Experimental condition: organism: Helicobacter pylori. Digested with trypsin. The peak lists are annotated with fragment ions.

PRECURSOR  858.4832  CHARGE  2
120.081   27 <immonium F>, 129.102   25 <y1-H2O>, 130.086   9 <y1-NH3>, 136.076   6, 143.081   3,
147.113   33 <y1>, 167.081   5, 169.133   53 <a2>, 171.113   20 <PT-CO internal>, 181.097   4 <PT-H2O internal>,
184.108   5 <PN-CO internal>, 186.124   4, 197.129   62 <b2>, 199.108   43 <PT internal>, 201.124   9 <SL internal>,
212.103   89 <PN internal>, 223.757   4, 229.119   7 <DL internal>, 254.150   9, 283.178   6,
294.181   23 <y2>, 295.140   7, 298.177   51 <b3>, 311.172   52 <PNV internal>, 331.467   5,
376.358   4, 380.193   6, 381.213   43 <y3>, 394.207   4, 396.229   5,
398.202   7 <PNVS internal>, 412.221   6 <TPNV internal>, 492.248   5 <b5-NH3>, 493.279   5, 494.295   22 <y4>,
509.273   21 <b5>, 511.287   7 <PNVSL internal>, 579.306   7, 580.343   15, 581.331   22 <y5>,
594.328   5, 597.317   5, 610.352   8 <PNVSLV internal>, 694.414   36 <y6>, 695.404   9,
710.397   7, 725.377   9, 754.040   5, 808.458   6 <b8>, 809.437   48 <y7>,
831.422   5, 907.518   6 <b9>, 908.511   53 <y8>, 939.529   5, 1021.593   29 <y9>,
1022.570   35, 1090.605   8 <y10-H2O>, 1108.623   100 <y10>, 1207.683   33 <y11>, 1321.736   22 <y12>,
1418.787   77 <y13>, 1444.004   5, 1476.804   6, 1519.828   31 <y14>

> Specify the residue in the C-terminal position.
The residue is lysine (K).

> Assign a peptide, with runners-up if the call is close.
VPTPNVSLVDLSLSFK - 99%

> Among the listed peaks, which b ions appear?
b2, b3, b5, b8 and b9.